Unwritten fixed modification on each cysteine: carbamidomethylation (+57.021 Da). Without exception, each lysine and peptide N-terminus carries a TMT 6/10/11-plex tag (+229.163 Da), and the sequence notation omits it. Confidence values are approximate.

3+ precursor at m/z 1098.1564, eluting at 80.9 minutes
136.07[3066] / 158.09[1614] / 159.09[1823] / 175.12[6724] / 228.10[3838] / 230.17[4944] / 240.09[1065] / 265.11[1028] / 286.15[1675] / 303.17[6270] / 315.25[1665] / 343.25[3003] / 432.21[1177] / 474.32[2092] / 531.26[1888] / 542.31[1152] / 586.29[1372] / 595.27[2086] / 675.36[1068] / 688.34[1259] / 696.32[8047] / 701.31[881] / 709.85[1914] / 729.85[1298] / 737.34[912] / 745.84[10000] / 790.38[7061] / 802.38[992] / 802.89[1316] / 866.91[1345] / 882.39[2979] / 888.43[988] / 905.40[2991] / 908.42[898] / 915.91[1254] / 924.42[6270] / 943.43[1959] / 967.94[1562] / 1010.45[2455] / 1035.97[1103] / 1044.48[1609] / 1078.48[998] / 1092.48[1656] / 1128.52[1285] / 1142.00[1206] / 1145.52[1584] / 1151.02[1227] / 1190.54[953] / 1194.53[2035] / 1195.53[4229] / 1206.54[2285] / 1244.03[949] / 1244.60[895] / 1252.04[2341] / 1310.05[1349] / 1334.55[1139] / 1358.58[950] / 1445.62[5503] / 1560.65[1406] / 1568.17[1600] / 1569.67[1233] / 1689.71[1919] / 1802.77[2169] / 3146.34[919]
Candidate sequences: {"LNW(diox)DDRTVNDLEDSYGQQWTYEQR": 0.90}
Modified residues: dioxidation on W3
Monoisotopic mass: 3291.4908 Da
Matched intensity: 77%
Cleavages seen: 19 of 23
Source protein: Sodium/potassium-transporting ATPase subunit alpha-3 (Atp1a3, Q6PIC6)
Residues: 878-901
Species: Mus musculus
Order not shown by the fragments: N2-W3, T7-N9, G16-Q17
Fragment matches:
y1 +R	175.12
y2 +Q	303.17
y3 +E	432.21
y4 +Y	595.27
y5 +T	696.32
y6 +W	882.39
y7 +Q	1010.45
y9 +GQ	1195.53
y10 +Y	1358.58
y11 +S	1445.62
y12 +D	1560.65
y14 +LE	1802.77
y19²⁺	1194.53
y20²⁺ +D	1252.04
b1 +L	343.25
b3 +NW(diox)	675.36
b4 +D	790.38
b5 +D	905.40
b6²⁺ +R	531.26
b9²⁺ +TVN	688.34
b10²⁺ +D	745.84
b11²⁺ +L	802.38
b12²⁺ +E	866.91
b13²⁺ +D	924.42
b14²⁺ +S	967.94
b17²⁺ +YGQ	1142.00
y1-NH3	158.09
y2-NH3	286.15
b6-NH3	1044.48
b7-NH3	1145.52
b8-NH3	1244.60
b10-NH3²⁺	737.34
b13-NH3²⁺	915.91
a1	315.25
p-NH3³⁺	1092.48
int TY	265.11
imm Y	136.07
imm W	159.09
whole tag	230.17
b11²⁺ M+1	802.89

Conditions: Sample origin: Mus musculus. Sample details: run type: fraction series; material: striatum; mixed conditions: vehicle + L-dopa and sitagliptin + L-dopa; fraction: fraction 11. Proteolytic enzyme: trypsin. Spectra from Orbitrap Exploris 240, fragmentation method HCD.